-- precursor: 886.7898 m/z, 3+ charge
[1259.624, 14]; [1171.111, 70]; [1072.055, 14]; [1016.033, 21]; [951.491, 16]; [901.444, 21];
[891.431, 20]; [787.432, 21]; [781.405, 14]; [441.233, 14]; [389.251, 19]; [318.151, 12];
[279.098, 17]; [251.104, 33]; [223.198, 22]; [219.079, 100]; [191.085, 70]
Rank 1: SMVPTLEVNDVLVVRDGGSWDTLR [toss-up]
Fragment assignments:
191.09,a2+
219.08,b2+
318.15,b3+
389.25,y3+
441.23,int. PTLE
891.43,y8+
1072.06,y19++
1171.11,y21++

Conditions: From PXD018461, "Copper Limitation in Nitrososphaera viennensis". The analysed material came from Nitrososphaera viennensis EN76. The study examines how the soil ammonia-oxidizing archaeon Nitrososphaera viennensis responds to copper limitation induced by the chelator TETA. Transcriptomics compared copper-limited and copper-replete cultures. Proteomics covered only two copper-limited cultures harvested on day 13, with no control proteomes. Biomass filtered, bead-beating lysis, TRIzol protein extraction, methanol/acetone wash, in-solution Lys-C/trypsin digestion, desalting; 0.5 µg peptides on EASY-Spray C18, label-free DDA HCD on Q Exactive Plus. Conditions of this sample: strain: EN76; material: cells; treatment: copper limitation (TETA chelator); time: 13 days; extract: TRIzol protein extract. enzyme=trypsin. Instrument used: Q Exactive Plus. These are deconvoluted peaks, so an ion of higher charge, the precursor included, can appear at its 1+ m/z.